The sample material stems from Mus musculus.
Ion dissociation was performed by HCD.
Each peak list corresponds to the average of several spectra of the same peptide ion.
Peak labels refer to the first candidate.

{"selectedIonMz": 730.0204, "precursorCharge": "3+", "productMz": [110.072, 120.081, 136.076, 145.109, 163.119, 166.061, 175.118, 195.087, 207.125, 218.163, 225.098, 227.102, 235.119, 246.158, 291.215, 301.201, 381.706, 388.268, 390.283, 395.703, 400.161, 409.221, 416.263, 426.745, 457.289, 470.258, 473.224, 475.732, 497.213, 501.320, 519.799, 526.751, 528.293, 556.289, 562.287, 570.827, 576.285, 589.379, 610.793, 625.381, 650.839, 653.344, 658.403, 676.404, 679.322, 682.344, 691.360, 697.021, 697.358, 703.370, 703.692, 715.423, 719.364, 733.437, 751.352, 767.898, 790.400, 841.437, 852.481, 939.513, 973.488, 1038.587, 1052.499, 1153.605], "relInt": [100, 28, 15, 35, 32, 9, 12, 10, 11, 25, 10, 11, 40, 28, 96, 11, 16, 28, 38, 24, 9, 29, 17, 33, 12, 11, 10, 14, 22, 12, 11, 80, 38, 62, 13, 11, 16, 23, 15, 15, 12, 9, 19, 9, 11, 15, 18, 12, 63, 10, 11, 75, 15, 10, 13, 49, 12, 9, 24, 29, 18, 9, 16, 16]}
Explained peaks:
y1+	291.22
y2+	390.28
y4+	589.38
y7++	475.73
b1+	246.16
b2+	409.22
b3+	556.29
b4+	653.34
b5+	790.40
b5++	395.70
b7+	1052.50
b7++	526.75
b8++	576.29
y3-NH3+	501.32
y5-H3PO4+	658.40
y6-H3PO4+	715.42
y7-H3PO4+	852.48
y7-H3PO4++	426.75
y8-H3PO4+	939.51
y8-H3PO4++	470.26
y9-H3PO4+	1038.59
y9-H3PO4++	519.80
y10-H3PO4+	1153.61
y11-H3PO4++	650.84
y12-H3PO4++	719.36
y13-H3PO4++	767.90
y14-H3PO4++	841.44
b9-H2O++	610.79
b10-H2O++	679.32
b12-H3PO4++	751.35
a1+	218.16
a3+	528.29
precursor-H3PO4+++	697.36
int. HG	195.09
int. PH-CO	207.13
int. SH	225.10
int. PH	235.12
int. HFD	400.16
int. PHFD	497.21
Imm-H	110.07
Imm-F	120.08
Imm-Y	136.08
cleaved tag	145.11
Interpretation: [+144.1021]-TYFPHFDVSHGS[+79.9663]AQVK[+144.1021]
Est. probability: 0.85
Other possibilities: [+144.1021]-TYFPHFDVS[+79.9663]HGSAQVK[+144.1021] - 0.10
The fragments leave the site open.
Mods: an iTRAQ 4-plex tag on the N-terminus, phosphorylation on S12 and an iTRAQ 4-plex tag on K16 | Chemical formula: C92[13C]6H143N24[15N]2O29P | Calculated mass: 2187.0394 Da | Bond coverage: 11 of 15 | Species: Mus musculus | Order not fixed by the main ion series: F6-D7, H10-S12, A13-Q14